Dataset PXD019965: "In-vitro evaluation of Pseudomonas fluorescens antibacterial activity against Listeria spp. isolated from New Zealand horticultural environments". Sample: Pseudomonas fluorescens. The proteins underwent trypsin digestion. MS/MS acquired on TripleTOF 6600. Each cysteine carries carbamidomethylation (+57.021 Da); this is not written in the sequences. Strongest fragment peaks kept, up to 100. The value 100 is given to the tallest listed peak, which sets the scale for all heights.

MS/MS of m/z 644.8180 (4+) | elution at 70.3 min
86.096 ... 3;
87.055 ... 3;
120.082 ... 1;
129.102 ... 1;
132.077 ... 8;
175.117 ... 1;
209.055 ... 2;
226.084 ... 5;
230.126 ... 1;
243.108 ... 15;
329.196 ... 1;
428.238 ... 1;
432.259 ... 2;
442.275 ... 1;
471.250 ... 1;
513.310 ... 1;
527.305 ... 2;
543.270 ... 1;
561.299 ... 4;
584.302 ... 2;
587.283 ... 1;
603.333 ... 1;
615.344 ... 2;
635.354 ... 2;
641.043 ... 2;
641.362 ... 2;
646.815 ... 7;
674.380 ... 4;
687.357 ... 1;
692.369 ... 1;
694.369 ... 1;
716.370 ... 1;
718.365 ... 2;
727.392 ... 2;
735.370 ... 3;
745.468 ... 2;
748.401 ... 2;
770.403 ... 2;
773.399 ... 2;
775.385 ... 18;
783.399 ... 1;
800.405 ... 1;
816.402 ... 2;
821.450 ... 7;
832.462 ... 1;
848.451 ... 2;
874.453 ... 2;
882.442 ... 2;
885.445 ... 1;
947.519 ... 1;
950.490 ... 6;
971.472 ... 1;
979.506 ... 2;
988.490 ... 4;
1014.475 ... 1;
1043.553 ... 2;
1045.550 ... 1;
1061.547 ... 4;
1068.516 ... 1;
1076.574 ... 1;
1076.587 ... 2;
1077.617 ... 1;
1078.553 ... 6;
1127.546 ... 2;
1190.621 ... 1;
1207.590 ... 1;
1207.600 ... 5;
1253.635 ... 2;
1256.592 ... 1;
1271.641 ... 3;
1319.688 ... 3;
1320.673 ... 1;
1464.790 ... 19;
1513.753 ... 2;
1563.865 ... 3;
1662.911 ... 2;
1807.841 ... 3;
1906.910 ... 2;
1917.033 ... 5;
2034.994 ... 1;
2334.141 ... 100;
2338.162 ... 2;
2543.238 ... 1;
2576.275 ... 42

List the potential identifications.
1. NQPTTKVNEDELEQEFLEKER | very high, 99%

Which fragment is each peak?
immonium L/I at 86.10 | a1 at 87.06 | immonium F at 120.08 | y1 at 175.12 | b2-NH3 at 226.08 | b2 at 243.11 | y3 at 432.26 | y4 at 561.30 | int PTTKVN at 641.36 | y5 at 674.38 | y11-H2O 2+ at 716.37 | y6 at 821.45 | y7 at 950.49 | y17 2+ at 1068.52 | y8 at 1078.55 | b10 at 1127.55 | y9 at 1207.60 | b11 at 1256.59 | y10 at 1320.67 | y14 at 1807.84 | y15 at 1906.91 | y16 at 2034.99 | y19 at 2334.14

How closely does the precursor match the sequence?
Since the calculated m/z is 644.8173, the error works out to +1.0 ppm.

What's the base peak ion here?
mz=2334.141; ion=y19; description=the last 19 residues (PTTKVNEDELEQEFLEKER), charge 1+

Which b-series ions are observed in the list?
b2, b10 and b11.